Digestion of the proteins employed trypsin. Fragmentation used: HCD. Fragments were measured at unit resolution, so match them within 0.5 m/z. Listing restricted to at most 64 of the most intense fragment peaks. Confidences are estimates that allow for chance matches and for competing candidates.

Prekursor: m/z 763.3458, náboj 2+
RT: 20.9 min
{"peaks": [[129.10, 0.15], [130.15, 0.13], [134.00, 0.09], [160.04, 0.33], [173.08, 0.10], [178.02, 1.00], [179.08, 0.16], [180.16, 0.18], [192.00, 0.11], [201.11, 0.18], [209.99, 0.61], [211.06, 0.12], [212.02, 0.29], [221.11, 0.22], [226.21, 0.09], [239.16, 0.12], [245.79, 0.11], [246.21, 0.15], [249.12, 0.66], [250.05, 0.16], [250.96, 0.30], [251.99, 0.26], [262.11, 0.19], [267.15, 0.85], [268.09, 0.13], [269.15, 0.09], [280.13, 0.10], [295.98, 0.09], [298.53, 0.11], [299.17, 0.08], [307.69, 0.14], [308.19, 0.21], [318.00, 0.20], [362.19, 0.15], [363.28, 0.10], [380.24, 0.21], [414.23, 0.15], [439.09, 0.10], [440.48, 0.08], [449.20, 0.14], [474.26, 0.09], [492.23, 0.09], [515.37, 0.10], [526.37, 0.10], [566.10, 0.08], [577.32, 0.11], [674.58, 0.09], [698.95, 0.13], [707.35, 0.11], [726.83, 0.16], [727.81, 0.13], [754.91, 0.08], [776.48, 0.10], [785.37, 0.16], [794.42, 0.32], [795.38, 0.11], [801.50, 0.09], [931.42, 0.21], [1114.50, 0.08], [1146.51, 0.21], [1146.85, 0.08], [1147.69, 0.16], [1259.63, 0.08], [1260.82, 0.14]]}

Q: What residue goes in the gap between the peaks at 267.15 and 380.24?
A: Between the peaks lies a gap of 113.09, matching leucine or isoleucine (L/I), for which the residue mass is 113.08.

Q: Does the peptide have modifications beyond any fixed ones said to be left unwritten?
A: None to report.

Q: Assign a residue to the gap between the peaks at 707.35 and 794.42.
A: It works out to 87.07, which fits serine (S) (residue mass 87.03).

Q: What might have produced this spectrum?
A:
* EHLSQHSSQETDK (0.99)

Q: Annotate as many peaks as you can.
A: 262.11 is y2 | 492.23 is y4 | 707.35 is y6 | 794.42 is y7 | 931.42 is y8 | 1146.51 is y10 | 1259.63 is y11 | 698.95 is y12++ | 267.15 is b2 | 380.24 is b3 | 129.10 is y1-H2O | 474.26 is y4-H2O | 249.12 is b2-H2O | 362.19 is b3-H2O | 449.20 is b4-H2O | 577.32 is b5-H2O | 239.16 is a2 | 795.38 is y7 isotope

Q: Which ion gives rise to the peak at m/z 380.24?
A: It is b3 at m/z 380.24: the first 3 residues (EHL), charge 1+.

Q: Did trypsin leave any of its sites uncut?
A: No.